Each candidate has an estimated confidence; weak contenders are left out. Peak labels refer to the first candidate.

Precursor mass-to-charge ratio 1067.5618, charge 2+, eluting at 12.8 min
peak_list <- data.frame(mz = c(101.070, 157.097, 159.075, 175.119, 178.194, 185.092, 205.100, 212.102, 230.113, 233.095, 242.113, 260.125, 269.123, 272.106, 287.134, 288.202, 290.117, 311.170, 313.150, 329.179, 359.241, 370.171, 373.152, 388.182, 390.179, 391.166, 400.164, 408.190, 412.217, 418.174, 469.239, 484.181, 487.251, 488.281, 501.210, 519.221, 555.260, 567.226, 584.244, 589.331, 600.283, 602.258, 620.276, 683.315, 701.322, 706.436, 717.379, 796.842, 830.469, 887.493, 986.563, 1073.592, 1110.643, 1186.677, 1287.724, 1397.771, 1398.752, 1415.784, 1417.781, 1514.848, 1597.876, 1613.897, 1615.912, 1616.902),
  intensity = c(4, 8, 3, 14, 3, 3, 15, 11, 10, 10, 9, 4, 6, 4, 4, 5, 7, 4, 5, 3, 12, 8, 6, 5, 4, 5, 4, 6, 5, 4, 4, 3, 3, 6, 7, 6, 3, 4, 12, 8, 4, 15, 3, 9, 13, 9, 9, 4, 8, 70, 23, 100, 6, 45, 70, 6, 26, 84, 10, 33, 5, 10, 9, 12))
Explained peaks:
1073.592,y(10)
1415.784,y(13)
887.493,y(8)
1287.724,y(12)
1186.677,y(11)
1514.848,y(14)
1398.752,y(13)-NH3
986.563,y(9)
205.100,a(2)
602.258,b(6)-H2O
175.119,y(1)
701.322,b(7)-H2O
359.241,y(3)
1616.902,y(15) isotope
212.102,int. TQ-H2O
233.095,b(2)
230.113,int. TQ
1615.912,y(15)
717.379,y(6)
830.469,y(7)
157.097,int. VG
589.331,y(5)
501.210,b(5)-H2O
290.117,b(3)
373.152,b(4)-H2O
269.123,int. GTQ-H2O
1397.771,y(13)-H2O
488.281,y(4)
519.221,b(5)
288.202,y(2)
1597.876,y(15)-H2O
391.166,b(4)
388.182,int. GTQT
101.070,Q immonium
272.106,b(3)-H2O
311.170,int. QTV-H2O
287.134,int. GTQ
418.174,int. MGTQ
620.276,b(6)
329.179,int. QTV
159.075,int. GT
Rank 1: TMGTQTVQTISVGLQTEALR
Posterior probability: 99%
Mods: none; Chemical formula: C89H156N26O32S; Precursor error: -0.4 ppm; Matched intensity: 84%; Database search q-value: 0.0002; Precursor neutral mass: 2133.109 Da

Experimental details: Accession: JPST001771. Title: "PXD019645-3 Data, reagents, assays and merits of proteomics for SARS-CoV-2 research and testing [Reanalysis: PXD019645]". Conditions of this sample: material: cells. Protease used: trypsin. The instrument in this experiment was Orbitrap Fusion Lumos.